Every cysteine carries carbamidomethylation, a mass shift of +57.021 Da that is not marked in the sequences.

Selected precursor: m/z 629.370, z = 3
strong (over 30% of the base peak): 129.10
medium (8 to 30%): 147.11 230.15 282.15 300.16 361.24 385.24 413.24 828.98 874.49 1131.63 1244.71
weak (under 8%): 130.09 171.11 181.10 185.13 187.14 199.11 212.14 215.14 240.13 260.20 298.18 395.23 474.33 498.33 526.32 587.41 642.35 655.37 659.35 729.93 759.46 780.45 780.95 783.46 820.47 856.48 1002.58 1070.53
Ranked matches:
  TKPTTIIEKN(+0.98)GDILTLK, probability 99%
Calculated monoisotopic mass: 1885.0772 Da | Species: Homo sapiens | Measured neutral mass: 1885.088 Da | Order not fixed by the main ion series: T1-K2, T5-I6, G11-D12
Labelled peaks: 129.10 y1-H2O, 130.09 y1-NH3, 147.11 y1, 171.11 internal-PT-CO, 181.10 internal-PT-H2O, 187.14 internal-TI-CO, 199.11 internal-PT, 212.14 b2-H2O, 215.14 internal-TI, 230.15 b2, 260.20 y2, 282.15 internal-PTT-H2O, 300.16 internal-PTT, 361.24 y3, 413.24 internal-PTTI, 474.33 y4, 526.32 internal-PTTII, 587.41 y5, 655.37 internal-PTTIIE, 729.93 y13^2+, 759.46 y7, 780.45 y14^2+, 780.95 y14^2+ isotope, 820.47 y15-NH3^2+, 828.98 y15^2+, 856.48 y8-H2O, 874.49 y8, 1002.58 y9, 1131.63 y10, 1244.71 y11

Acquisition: The sample was prepared from Homo sapiens. Recorded for this sample: clinical group: histologically normal; time: adult; material: heart; extract: SDS-PAGE gel protein fractionation; method: gel fractionation, LTQ Orbitrap Elite; fraction: 20. Spectra were acquired by HCD fragmentation.